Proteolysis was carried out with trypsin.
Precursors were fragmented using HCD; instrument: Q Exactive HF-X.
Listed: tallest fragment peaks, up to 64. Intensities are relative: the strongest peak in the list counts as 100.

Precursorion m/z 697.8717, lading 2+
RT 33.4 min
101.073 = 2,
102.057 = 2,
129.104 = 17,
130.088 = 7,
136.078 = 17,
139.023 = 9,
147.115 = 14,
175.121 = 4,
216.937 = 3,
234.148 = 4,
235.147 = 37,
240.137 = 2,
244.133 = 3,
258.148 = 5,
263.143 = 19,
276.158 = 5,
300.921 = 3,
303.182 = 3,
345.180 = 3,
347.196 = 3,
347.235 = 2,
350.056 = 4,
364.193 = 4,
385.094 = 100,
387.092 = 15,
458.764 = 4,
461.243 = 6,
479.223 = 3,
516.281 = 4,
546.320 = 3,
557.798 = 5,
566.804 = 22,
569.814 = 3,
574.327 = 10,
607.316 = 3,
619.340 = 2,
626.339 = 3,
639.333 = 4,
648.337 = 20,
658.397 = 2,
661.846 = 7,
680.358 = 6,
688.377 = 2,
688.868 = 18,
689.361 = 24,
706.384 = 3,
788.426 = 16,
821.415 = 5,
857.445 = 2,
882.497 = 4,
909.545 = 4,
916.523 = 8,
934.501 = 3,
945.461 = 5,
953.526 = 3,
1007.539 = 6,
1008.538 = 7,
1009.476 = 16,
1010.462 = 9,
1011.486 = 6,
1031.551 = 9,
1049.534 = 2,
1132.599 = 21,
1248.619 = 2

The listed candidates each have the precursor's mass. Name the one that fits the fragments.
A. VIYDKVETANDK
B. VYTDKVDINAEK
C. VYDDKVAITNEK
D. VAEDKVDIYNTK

The answer is B. Per candidate, the matched b and y ions number 4 for A, 21 for B, 7 for C and 3 for D.

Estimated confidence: very strong, 99%
Peak annotations:
y1: 147.115
y2: 276.158
y3: 347.196
y4: 461.243
y5: 574.327
y6²⁺: 345.180
y7: 788.426
y8: 916.523
y8²⁺: 458.764
y9: 1031.551
y9²⁺: 516.281
y10: 1132.599
y10²⁺: 566.804
y11²⁺: 648.337
b2: 263.143
b3: 364.193
b4: 479.223
b5: 607.316
b6: 706.384
b7: 821.415
b8: 934.501
b11: 1248.619
y1-H2O: 129.104
y1-NH3: 130.088
y2-H2O: 258.148
y10-H2O²⁺: 557.798
y11-H2O²⁺: 639.333
b6-H2O: 688.377
a2: 235.147
parent-H2O²⁺: 688.868
parent-NH3²⁺: 689.361
int DK: 244.133
imm(E): 102.057
imm(Y): 136.078